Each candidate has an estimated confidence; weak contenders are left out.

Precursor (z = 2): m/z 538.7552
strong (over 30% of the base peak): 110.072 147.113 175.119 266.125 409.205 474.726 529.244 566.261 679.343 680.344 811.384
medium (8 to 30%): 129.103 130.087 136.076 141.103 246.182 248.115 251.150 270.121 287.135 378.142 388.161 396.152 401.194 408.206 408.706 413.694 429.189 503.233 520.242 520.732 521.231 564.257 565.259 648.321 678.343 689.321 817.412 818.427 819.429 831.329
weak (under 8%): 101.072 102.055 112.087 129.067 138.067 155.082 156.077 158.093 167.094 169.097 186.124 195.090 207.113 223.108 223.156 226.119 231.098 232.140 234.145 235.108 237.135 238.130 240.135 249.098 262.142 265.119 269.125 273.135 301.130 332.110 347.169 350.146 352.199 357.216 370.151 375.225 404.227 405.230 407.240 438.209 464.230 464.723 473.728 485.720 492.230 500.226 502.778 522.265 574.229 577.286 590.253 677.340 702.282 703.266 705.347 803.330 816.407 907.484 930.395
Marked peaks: 101.07 = a2; 102.06 = imm. E; 110.07 = imm. H; 129.07 = b2; 129.10 = y1-H2O; 130.09 = y1-NH3; 136.08 = imm. Y; 147.11 = y1; 238.13 = a3; 246.18 = y2; 248.12 = b3-H2O; 266.13 = b3; 332.11 = int. SDE; 357.22 = y3-H2O; 375.23 = y3; 401.19 = a4; 429.19 = b4; 474.73 = y8 2+; 500.23 = b5; 503.23 = y9 2+; 577.29 = y5; 648.32 = y6; 702.28 = b7; 803.33 = a8; 811.38 = y7; 831.33 = b8; 930.40 = b9
Peptide matches: {"AGHYASDEVK": 0.99}
Mass error: +2.2 ppm; Share of listed intensity explained: 41%; Protein match: Spectrin alpha chain, non-erythrocytic 1 (SPTAN1, P07751); Position in protein: 430-439; Species: Gallus gallus; Neutral mass: 1075.496 Da; Stretches of unproven order: S6-D7

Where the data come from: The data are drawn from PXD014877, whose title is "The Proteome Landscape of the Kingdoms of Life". Sample conditions: organism: Gallus gallus; fraction: high-pH fraction 7. The proteins were cleaved with trypsin. These are HCD spectra acquired on Q Exactive.